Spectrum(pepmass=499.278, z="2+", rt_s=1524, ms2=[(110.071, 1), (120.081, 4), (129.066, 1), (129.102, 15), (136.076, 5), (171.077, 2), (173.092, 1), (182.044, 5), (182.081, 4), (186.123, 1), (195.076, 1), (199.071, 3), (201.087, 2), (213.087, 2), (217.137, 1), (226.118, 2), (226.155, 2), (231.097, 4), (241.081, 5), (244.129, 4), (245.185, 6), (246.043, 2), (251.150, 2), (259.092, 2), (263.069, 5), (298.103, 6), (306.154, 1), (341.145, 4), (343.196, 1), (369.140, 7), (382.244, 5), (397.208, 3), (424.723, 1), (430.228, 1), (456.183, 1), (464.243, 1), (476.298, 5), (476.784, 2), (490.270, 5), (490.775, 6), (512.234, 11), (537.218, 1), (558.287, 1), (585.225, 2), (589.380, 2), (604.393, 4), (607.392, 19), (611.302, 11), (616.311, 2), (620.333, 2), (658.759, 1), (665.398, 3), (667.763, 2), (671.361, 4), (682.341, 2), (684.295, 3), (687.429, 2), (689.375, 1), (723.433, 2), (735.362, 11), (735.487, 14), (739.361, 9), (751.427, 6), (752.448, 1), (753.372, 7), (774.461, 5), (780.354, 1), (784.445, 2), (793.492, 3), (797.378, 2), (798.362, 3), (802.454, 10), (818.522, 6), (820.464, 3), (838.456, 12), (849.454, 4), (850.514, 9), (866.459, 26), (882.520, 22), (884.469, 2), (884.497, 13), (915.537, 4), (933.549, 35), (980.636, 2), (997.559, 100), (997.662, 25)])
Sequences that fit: {"DM[+15.9949]KPKHLL": "99%"}
Modifications: oxidation on M2; Formula: C44H76N12O12S; Matched intensity: 29%; Bonds covered: 6 of 7; Source protein: GTP-binding protein 4 (GTPBP4, Q9BZE4)
Peaks accounted for:
imm H	110.07
b2-CH4SO	199.07
y2	245.19
b2	263.07
y3	382.24
b7-H2O++	424.72
int(PKHL)	476.30
p-H2O++	490.27
y5	607.39
b5	616.31
b6-CH4SO	689.38
b6-H2O	735.36
y6	735.49
b6	753.37
b7-CH4SO	802.45
y7-CH4SO	818.52
a7	838.46
b7	866.46
y7	882.52
Further peaks fit a co-eluting peptide: EEGAVDKSY/2 at m/z 499.23, with y1 182.08, b2 259.09, y3 397.21, y4 512.23, y5 611.30, y6 682.34, y7 739.36

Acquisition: Sample: Homo sapiens. The peptides under study were measured in the absence of a protease digestion step. For these measurements the instrument was Orbitrap Fusion Lumos.